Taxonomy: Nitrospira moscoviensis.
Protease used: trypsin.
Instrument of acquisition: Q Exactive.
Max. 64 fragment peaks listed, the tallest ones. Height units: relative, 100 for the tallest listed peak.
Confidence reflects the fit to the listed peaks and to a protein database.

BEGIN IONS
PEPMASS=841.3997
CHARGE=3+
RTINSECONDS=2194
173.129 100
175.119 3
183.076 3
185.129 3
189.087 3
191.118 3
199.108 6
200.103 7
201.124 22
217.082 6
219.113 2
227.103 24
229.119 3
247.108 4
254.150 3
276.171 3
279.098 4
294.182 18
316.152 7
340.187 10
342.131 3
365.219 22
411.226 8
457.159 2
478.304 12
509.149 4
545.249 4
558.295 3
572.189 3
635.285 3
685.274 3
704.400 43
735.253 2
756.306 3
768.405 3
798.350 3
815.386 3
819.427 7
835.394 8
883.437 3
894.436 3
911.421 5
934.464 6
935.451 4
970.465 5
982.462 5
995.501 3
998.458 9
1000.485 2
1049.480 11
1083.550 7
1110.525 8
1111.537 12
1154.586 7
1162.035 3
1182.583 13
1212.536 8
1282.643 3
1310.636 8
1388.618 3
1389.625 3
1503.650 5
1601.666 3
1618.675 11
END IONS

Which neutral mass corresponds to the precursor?
With 1.00728 as the proton mass, (m/z − 1.00728) × 3 = 2521.177 Da.

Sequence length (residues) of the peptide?
21 residues.

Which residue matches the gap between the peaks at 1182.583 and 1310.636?
Observed 128.053, residue mass 128.059, matched to glutamine (Q).

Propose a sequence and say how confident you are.
SIDTFDRYLAQYDDDPEIAFK - very strong

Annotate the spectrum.
a2 = 173.129; y6 = 704.400; PE internal = 227.103; b2 = 201.124; y3 = 365.219; y2 = 294.182; b10 = 1182.583; b9 = 1111.537; y4 = 478.304; y9 = 1049.480; PEI internal = 340.187; b8 = 998.458; b11 = 1310.636; b7 = 835.394; y10 = 1212.536; PEIA internal = 411.226; y7 = 819.427; AQ internal = 200.103; a9 = 1083.550; a10 = 1154.586; b3 = 316.152; PE-CO internal = 199.108; DT internal = 217.082; a8 = 970.465; YDDD internal = 509.149; YD internal = 279.098; a11 = 1282.643; y2-H2O = 276.171; AF-CO internal = 191.118; DPE internal = 342.131; DT-CO internal = 189.087; PEIAF internal = 558.295; LA internal = 185.129; ID internal = 229.119; DDPE internal = 457.159; AF internal = 219.113

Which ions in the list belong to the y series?
y2, y3, y4, y6, y7, y9 and y10.